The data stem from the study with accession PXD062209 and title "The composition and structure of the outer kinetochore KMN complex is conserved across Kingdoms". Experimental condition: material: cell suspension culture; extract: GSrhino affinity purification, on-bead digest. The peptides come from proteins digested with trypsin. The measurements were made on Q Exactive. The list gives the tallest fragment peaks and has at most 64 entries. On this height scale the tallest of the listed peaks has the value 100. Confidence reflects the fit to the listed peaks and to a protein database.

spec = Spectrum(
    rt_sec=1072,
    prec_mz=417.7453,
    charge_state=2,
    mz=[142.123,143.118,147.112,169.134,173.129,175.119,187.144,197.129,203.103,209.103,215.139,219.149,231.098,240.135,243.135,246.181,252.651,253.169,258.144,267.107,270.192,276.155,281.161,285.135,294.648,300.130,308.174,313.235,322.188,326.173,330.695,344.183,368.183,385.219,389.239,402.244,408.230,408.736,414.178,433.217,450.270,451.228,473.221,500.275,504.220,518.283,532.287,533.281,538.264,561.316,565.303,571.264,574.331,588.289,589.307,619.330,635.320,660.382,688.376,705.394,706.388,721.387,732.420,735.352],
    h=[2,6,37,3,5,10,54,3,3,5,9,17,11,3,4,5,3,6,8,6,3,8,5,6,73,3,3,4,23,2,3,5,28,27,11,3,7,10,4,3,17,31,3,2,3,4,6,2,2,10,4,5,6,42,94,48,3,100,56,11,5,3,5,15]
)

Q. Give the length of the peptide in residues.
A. 7 residues long.

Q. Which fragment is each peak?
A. 147.112 y1, 246.181 y2, 450.270 y4, 565.303 y5, 270.192 b2, 385.219 b3, 532.287 b4, 589.307 b5, 688.376 b6, 253.169 b2-NH3, 561.316 a5, 660.382 a6, 408.736 precursor-H2O^2

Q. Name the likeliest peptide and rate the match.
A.
1. IRDFGVK [0.99]

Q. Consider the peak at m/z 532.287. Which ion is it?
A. Assignment for m/z 532.287: b4, i.e. the first 4 residues (IRDF), charge 1+.

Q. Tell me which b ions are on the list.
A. b2, b3, b4, b5 and b6.